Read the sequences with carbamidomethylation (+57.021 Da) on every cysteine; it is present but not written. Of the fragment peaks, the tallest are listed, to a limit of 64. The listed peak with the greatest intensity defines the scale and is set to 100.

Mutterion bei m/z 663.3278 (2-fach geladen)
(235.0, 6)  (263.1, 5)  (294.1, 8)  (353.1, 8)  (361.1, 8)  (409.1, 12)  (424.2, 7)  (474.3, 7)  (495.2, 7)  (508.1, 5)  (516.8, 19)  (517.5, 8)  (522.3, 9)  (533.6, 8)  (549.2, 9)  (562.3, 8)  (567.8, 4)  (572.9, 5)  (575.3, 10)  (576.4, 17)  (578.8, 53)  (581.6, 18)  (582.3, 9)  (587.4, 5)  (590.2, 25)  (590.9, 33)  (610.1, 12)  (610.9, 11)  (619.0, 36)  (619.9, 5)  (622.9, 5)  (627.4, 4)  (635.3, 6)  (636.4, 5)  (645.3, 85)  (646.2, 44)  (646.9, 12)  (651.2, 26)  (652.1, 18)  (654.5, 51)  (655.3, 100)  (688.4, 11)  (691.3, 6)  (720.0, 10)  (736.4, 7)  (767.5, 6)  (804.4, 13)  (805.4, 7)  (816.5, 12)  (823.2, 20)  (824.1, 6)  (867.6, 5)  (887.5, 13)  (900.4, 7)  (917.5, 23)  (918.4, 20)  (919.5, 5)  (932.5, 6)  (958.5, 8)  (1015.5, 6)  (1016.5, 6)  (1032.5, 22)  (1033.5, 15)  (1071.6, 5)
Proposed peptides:
1. QRYNELLDFGA: near certain
PTMs: none | Formula: C59H88N16O19 | Error: -0.1 ppm | Matched intensity: 38% | Bond coverage: 6 of 10 | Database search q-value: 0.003 | Source protein: Small ribosomal subunit protein bS18c (CHLRE_09g388282v5, A0A2K3DDW6) | Position in protein: 346-356 | Taxon: Chlamydomonas reinhardtii | Precursor neutral mass: 1324.641 Da | Order not shown by the fragments: Q1-N4, F9-G10
Peak labels:
* 294.1 = y3
* 409.1 = y4
* 522.3 = y5
* 635.3 = y6
* 562.3 = b4
* 691.3 = b5
* 804.4 = b6
* 917.5 = b7
* 1032.5 = b8
* 516.8 = b8 2+
* 619.0 = b10 2+
* 900.4 = b7-NH3
* 1015.5 = b8-NH3
* 590.2 = b9 2+ or y10-H2O 2+
* 654.5 = precursor-H2O 2+
* 655.3 = precursor-NH3 2+
* 805.4 = b6 M+1
* 1033.5 = b8 M+1

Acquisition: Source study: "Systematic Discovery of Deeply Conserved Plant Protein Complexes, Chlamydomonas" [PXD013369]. Sample origin: Chlamydomonas reinhardtii. Co-fractionation mass spectrometry (CF-MS) of Chlamydomonas reinhardtii native protein extracts, used to find conserved plant protein complexes. Whole-organism extract of strain UTEX 90 was separated by size exclusion and by ion exchange chromatography. An attempted nuclear extract of the cell-wall-less strain UTEX 2337 was separated by size exclusion. Each fraction was analysed by LC-MS/MS. The protease here was trypsin. Fragment tolerance: 0.5 m/z.